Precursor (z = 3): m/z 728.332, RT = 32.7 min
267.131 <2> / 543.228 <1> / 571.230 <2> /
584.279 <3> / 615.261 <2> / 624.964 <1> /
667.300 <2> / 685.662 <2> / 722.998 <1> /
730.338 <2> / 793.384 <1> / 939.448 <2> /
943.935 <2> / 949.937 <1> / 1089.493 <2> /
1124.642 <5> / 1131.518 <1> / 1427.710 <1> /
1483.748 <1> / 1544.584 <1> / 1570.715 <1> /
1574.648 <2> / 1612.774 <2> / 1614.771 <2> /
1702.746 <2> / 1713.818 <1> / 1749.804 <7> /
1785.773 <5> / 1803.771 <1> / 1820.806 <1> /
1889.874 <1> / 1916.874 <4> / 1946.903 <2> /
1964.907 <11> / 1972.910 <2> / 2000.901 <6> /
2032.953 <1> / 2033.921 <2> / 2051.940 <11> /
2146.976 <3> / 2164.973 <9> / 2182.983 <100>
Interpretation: MSSGAHGEEGSARMWKTLTF (secure)
Monoisotopic mass: 2181.9936 Da
Bond coverage: 10 of 19
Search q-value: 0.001
Observed mass: 2181.974 Da
Fragment ions:
| m/z | ion |
|---|---|
| 267.131 | y2 |
| 543.228 | a6 |
| 571.230 | b6 |
| 939.448 | y17(2+) |
| 949.937 | b18-18(2+) |
| 1574.648 | b15 |
| 1612.774 | y14 |
| 1702.746 | b16 |
| 1749.804 | y15 |
| 1785.773 | b17-18 |
| 1803.771 | b17 |
| 1820.806 | y16 |
| 1916.874 | b18 |
| 1946.903 | y18-18 |
| 1964.907 | y18 |
| 2000.901 | b19-17 |
| 2033.921 | y19-18 |
| 2051.940 | y19 |
| 2182.983 | prec |

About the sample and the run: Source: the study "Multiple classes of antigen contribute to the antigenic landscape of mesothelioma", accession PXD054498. Sample origin: Homo sapiens. Experimental condition: material: pleural effusion cells; clinical group: epithelioid malignant pleural mesothelioma; extract: HLA class I peptides (W6/32 immunoprecipitation). The samples were not digested with a protease. The mass spectrometer was Bruker Daltonics timsTOF series.